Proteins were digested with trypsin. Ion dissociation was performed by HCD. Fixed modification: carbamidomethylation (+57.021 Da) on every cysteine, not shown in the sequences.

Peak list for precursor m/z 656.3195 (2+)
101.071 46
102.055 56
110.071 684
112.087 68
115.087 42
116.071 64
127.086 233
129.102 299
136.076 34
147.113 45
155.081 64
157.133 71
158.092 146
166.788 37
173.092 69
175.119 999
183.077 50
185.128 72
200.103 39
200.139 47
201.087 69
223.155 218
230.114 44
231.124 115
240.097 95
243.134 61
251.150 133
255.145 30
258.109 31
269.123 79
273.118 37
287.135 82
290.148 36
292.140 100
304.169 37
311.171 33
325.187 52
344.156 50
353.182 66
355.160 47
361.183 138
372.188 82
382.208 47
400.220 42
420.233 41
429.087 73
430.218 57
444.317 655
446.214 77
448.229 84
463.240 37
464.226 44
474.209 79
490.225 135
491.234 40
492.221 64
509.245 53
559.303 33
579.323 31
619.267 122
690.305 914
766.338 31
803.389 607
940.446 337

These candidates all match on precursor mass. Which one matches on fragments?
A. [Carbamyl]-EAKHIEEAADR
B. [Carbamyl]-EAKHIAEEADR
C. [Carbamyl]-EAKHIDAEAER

Final answer: B, [Carbamyl]-EAKHIAEEADR. Ion types: b and y; matched: 8 for A, 10 for B and 6 for C.

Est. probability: 98%
Explained peaks: y1+ (175.119), y2+ (290.148), y3+ (361.183), y4+ (490.225), y5+ (619.267), y6+ (690.305), y7+ (803.389), y8+ (940.446), b3+ (372.188), b4+ (509.245), y1-NH3+ (158.092), y2-NH3+ (273.118), y3-NH3+ (344.156), b3-NH3+ (355.160), b4-H2O+ (491.234), b4-NH3+ (492.221), internal IA-CO (157.133), internal AE-CO (173.092), internal AE-H2O (183.077), internal IA (185.128), internal AK (200.139), internal AE (201.087), internal HI-CO (223.155), internal HI (251.150), imm. E (102.055), imm. H (110.071), imm. R-NH3 (112.087)